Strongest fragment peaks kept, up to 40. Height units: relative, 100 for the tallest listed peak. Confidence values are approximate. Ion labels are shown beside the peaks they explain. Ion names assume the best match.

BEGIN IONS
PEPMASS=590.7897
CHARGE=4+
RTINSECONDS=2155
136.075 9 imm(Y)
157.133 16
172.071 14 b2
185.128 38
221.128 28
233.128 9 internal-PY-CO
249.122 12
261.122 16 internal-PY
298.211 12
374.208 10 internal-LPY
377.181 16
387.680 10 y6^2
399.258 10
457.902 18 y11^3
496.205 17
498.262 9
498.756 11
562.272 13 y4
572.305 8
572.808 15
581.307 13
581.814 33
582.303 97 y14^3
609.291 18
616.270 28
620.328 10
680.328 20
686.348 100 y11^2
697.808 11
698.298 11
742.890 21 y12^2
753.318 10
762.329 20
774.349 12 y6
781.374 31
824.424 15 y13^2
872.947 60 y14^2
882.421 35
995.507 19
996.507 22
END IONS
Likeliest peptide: NGDESLPYLPLHLHPDHYSR
Estimated confidence: very likely
PTMs: none; Mass error: -2.1 ppm; Matched intensity: 46%; Neutral mass: 2359.130 Da; Residues the ladder does not order: N1-G2, D3-L6, P10-H14, P15-D16, H17-R20

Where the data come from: The sample: run type: standard. Note that fragmentation was by HCD. The peptides are synthetic standards.